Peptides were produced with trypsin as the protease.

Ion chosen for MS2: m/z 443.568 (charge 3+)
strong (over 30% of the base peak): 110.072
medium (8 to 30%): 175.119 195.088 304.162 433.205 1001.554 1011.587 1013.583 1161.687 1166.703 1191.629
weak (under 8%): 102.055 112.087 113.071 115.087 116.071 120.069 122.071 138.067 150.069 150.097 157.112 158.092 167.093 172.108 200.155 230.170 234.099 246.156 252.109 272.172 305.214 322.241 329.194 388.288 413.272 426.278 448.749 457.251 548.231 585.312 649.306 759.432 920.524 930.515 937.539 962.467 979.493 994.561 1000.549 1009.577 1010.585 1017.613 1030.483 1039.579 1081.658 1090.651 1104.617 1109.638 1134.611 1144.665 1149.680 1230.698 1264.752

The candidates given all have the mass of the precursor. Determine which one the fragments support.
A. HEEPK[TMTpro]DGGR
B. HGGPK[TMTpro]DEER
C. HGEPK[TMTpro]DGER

Option: B; peptide: HGGPK[TMTpro]DEER. How many b and y ions match? 2 for A, 9 for B and 5 for C.

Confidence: firm, 99%
Peak assignments: 110.072 is imm(H), 175.119 is y1, 195.088 is b2, 304.162 is y2, 1191.629 is y8, 433.205 is y3, 167.093 is a2, 158.092 is y1-NH3, 234.099 is b3-H2O, 112.087 is imm(R-NH3), 1134.611 is y7, 252.109 is b3, 305.214 is cleaved tag, 548.231 is y4, 448.749 is b6²⁺, 102.055 is imm(E)